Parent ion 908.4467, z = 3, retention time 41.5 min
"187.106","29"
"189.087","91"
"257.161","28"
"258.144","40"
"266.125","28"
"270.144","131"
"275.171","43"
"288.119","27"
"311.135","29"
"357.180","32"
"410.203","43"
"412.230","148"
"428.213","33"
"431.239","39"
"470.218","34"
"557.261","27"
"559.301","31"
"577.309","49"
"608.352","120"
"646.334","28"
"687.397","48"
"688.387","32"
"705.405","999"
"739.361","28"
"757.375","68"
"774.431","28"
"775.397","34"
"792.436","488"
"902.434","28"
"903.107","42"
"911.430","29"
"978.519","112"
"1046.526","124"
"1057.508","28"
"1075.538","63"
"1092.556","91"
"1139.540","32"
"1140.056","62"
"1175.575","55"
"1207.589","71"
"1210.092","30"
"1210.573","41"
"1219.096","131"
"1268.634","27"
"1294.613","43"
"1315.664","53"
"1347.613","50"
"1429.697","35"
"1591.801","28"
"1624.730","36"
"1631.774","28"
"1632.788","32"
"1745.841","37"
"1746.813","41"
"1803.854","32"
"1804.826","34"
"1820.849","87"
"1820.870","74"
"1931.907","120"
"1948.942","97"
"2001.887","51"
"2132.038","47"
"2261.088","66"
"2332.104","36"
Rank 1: TSVSAESLKPVTDNSDNWSPPVHQK
Certainty: 99%
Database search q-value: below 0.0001
From protein: cAMP-dependent protein kinase regulatory subunit (SMACR_03233, A0A8S9A2G6)
Organism: Sordaria macrospora
Observed mass: 2722.318 Da
Explained peaks: y2 275.171, y3 412.230, y5 608.352, y6 705.405, y7 792.436, y8 978.519, y9 1092.556, y10 1207.589, y11 1294.613, y14 1624.730, y16 1820.849, y17 1948.942, y20^2 1139.540, b2 189.087, b8 775.397, b13 1315.664, b14 1429.697, b16 1631.774, b17 1745.841, b18 1931.907, y2-H2O 257.161, y2-NH3 258.144, y6-NH3 688.387, y7-H2O 774.431, y9-NH3 1075.538, y16-NH3 1803.854, y19-NH3 2132.038, y20-NH3 2261.088, y21-NH3 2332.104, y22-NH3^2 1210.092, b3-H2O 270.144, b4-H2O 357.180, b5-H2O 428.213, b6-H2O 557.261, b8-H2O 757.375, b19-NH3 2001.887, prec-H2O^3 902.434, int. SV 187.106, int. HQ 266.125, int. SAE 288.119, int. PPVH 431.239, int. PPVHQ 559.301, b16 isotope 1632.788

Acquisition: The sample analysed here came from Sordaria macrospora. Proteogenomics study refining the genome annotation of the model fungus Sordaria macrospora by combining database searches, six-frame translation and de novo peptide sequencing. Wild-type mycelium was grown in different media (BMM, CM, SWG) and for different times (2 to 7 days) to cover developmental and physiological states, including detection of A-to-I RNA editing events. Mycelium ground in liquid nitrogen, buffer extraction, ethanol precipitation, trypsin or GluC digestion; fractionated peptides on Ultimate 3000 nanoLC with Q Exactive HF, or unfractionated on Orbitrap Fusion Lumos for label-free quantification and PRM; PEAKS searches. The sample: strain: R19027 (wild type); genotype: wild type; genome: PRJNA391581; material: mycelium; time: 7 days; medium: BMM liquid medium; method: trypsin digestion, pH 8. The peptides come from proteins digested with trypsin.